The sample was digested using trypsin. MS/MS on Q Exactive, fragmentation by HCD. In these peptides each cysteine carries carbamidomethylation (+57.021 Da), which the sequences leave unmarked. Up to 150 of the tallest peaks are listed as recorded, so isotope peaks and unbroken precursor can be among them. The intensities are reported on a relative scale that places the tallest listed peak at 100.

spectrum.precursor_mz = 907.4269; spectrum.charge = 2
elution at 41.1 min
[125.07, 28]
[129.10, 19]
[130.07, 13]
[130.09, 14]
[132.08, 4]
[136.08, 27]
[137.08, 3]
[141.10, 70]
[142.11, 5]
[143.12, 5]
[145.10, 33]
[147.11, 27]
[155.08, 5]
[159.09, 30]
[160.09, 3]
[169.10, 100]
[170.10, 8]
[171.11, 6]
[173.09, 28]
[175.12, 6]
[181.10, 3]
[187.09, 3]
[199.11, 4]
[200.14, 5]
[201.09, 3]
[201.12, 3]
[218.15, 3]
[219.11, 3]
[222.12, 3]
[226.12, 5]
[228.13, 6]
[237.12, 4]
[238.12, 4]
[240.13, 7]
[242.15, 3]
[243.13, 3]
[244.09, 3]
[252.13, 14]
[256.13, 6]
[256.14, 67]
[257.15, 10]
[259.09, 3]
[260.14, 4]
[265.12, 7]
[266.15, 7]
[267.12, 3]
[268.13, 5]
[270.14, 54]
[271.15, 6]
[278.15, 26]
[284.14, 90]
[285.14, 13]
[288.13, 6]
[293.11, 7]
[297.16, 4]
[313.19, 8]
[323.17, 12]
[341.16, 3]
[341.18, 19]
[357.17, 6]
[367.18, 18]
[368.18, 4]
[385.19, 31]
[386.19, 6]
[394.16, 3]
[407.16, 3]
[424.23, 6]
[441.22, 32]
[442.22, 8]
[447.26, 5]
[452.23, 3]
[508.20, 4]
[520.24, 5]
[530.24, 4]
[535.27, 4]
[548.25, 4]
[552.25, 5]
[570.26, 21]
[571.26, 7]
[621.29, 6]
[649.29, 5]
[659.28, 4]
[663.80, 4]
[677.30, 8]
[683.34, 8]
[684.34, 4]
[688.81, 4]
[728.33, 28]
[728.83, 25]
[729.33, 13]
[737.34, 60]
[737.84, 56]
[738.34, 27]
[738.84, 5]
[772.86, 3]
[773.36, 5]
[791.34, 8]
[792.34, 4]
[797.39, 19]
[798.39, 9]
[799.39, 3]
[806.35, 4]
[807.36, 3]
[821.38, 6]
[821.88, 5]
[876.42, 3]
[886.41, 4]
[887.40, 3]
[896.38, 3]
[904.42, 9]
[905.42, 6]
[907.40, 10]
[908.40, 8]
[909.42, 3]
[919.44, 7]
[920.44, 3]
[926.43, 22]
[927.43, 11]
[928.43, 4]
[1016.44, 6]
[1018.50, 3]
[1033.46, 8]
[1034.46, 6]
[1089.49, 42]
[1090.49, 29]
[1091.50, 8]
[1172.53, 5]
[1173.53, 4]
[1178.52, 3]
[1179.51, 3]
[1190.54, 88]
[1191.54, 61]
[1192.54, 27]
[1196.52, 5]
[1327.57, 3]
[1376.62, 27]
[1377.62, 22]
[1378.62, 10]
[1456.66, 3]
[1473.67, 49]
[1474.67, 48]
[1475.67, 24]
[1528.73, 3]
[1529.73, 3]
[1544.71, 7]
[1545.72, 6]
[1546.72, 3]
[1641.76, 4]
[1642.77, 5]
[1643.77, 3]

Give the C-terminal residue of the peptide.
K = lysine.

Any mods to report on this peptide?
No.

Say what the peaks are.
147.11 y1 +K
278.15 y2 +M
441.22 y3 +Y
570.26 y4 +E
683.34 y5 +I
797.39 y6 +N
926.43 y7 +E
1089.49 y8 +Y
1190.54 y9 +T
1376.62 y10 +W
688.81 y10 2+
1473.67 y11 +P
737.34 y11 2+
1544.71 y12 +A
772.86 y12 2+
1641.76 y13 +P
821.38 y13 2+
173.09 b2 +TA
270.14 b3 +P
341.18 b4 +A
129.10 y1-H2O
130.09 y1-NH3
260.14 y2-H2O
552.25 y4-H2O
1172.53 y9-H2O
1456.66 y11-NH3
728.33 y11-H2O 2+
155.08 b2-H2O
252.13 b3-H2O
323.17 b4-H2O
145.10 a2
242.15 a3
313.19 a4
141.10 AP-CO internal
169.10 AP internal
200.14 NI-CO internal
228.13 NI internal
237.12 TY-CO internal
240.13 APA internal
243.13 IE internal
244.09 EN internal
256.14 PW-CO internal
265.12 TY internal
266.15 PAP internal
284.14 PW internal
288.13 WT internal
293.11 YE internal
357.17 ENI internal
367.18 PWT-H2O internal
385.19 PWT internal
394.16 TYE internal
407.16 YEN internal
452.23 PAPW internal
508.20 TYEN internal
520.24 YENI internal
548.25 PWTY internal
677.30 PWTYE internal
791.34 PWTYEN internal
136.08 immonium Y
159.09 immonium W
137.08 immonium Y M+1
142.11 AP-CO internal M+1
160.09 immonium W M+1
170.10 AP internal M+1
257.15 PW-CO internal M+1
271.15 b3 M+1
285.14 PW internal M+1
368.18 PWT-H2O internal M+1
386.19 PWT internal M+1
442.22 y3 M+1
571.26 y4 M+1
684.34 y5 M+1
728.83 y11-H2O 2+ M+1
729.33 y11-H2O 2+ M+2
737.84 y11 2+ M+1
738.34 y11 2+ M+2
738.84 y11 2+ M+3
773.36 y12 2+ M+1
792.34 PWTYEN internal M+1
798.39 y6 M+1
799.39 y6 M+2
821.88 y13 2+ M+1
927.43 y7 M+1
928.43 y7 M+2
1090.49 y8 M+1
1091.50 y8 M+2
1173.53 y9-H2O M+1
1191.54 y9 M+1
1192.54 y9 M+2
1377.62 y10 M+1
1378.62 y10 M+2
1474.67 y11 M+1
1475.67 y11 M+2
1545.72 y12 M+1
1546.72 y12 M+2
1642.77 y13 M+1
1643.77 y13 M+2

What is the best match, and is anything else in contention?
TAPAPWTYENIEYMK (firm)

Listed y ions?
y1, y2, y3, y4, y5, y6, y7, y8, y9, y10, y11, y12 and y13.

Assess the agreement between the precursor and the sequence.
The m/z should be 907.4269 in theory, so the error is 0.0 ppm.